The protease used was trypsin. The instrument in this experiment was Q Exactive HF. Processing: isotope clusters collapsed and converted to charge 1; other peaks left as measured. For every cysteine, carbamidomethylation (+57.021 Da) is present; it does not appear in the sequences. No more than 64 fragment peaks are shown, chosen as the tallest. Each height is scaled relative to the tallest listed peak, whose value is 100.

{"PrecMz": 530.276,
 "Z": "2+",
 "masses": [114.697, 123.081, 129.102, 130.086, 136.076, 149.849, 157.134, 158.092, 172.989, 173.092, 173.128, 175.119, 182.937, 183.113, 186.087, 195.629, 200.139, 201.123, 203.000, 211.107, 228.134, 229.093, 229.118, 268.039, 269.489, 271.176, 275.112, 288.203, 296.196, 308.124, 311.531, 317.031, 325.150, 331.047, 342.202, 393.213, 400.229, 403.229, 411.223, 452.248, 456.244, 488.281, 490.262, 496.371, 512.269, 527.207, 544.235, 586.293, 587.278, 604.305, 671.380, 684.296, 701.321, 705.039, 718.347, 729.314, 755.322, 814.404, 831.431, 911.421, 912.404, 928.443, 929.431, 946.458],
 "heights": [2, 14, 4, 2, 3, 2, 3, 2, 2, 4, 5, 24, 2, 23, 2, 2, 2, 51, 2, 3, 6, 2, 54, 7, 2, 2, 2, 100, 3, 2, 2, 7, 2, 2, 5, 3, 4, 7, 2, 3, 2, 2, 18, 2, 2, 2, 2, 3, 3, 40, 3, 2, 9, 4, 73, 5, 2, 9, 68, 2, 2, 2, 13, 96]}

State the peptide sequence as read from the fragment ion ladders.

For the precursor at m/z 530.276 in charge state 2+, the neutral mass is 1058.537 Da.

Start at 19.018 (water plus a proton) and follow the y series from the C-terminus:
y1 175.119: +156.101 = R
y2 288.203: +113.084 = L/I
y3 403.229: +115.026 = D
y4 490.262: +87.033 = S
y5 604.305: +114.043 = N
y6 718.347: +114.042 = N
y7 831.431: +113.084 = L/I
y8 946.458: +115.027 = D
Whole peptide (MH+) minus the last y ion: 113.09 = L/I

b series, reading in from the N-terminus, initial value a proton (1.007):
b2 229.118: +228.111 = a gap consistent with D + L/I, or E + V, or M + P
b3 342.202: +113.084 = L/I
b4 456.244: +114.042 = N

The spectrum is assigned to IDLNNSDIR, calculated mass 1058.536 Da. The ladders do not distinguish L from I.

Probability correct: 0.99
Peak identities: {"y_1-NH3": 158.092, "y_1": 175.119, "int. LN-CO": 200.139, "a_2": 201.123, "b_2-H2O": 211.107, "int. LN": 228.134, "int. NN": 229.093, "b_2": 229.118, "y_2-NH3": 271.176, "y_2": 288.203, "b_3": 342.202, "y_3": 403.229, "b_4": 456.244, "y_4": 490.262, "y_5-H2O": 586.293, "y_5-NH3": 587.278, "y_5": 604.305, "y_6-NH3": 701.321, "y_6": 718.347, "b_7-NH3": 755.322, "y_7-NH3": 814.404, "y_7": 831.431, "y_8-H2O": 928.443, "y_8-NH3": 929.431, "y_8": 946.458}